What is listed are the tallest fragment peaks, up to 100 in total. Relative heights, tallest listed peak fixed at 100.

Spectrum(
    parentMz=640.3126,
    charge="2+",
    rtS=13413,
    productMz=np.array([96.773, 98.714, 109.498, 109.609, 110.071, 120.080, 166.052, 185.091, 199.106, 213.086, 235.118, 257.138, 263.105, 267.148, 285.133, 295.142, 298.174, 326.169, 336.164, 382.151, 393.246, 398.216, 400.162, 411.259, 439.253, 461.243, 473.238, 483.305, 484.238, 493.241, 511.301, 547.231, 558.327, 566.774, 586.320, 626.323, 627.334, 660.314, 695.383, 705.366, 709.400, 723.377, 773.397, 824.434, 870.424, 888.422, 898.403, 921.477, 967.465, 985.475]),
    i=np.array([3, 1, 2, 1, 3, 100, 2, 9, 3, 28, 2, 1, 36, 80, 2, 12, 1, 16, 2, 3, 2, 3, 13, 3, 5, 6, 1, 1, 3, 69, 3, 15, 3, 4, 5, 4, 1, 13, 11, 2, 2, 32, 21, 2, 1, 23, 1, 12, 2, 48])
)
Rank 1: FFPDLLFHPM(ox)
Match probability: 99%
Modifications: oxidation on M10
Formula: C64H86N12O14S
Matched intensity: 94%
Neutral mass: 1278.611 Da
Order taken from the database: none
Ion assignments: 166.05 -> y1, 263.11 -> y2, 400.16 -> y3, 547.23 -> y4, 660.31 -> y5, 773.40 -> y6, 888.42 -> y7, 985.48 -> y8, 493.24 -> y8²⁺, 566.77 -> y9²⁺, 295.14 -> b2, 199.11 -> y2-CH4SO, 336.16 -> y3-CH4SO, 382.15 -> y3-H2O, 709.40 -> y6-CH4SO, 921.48 -> y8-CH4SO, 967.47 -> y8-H2O, 461.24 -> y8-CH4SO²⁺, 484.24 -> y8-H2O²⁺, 267.15 -> a2, 185.09 -> int PD-CO, 213.09 -> int PD, 235.12 -> int HP, 257.14 -> int FH-CO, 285.13 -> int FH, 326.17 -> int PDL, 398.22 -> int LFH, 439.25 -> int PDLL, 473.24 -> int FPDL, 511.30 -> int LLFH, 586.32 -> int PDLLF, 723.38 -> int PDLLFH, 110.07 -> Imm-H, 120.08 -> Imm-F

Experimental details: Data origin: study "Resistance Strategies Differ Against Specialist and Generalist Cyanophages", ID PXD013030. Sample conditions: organism: Synechococcus; treatment: cyanophage infection. Digestion enzyme: trypsin. The spectra come from Q Exactive, and fragmentation was by HCD.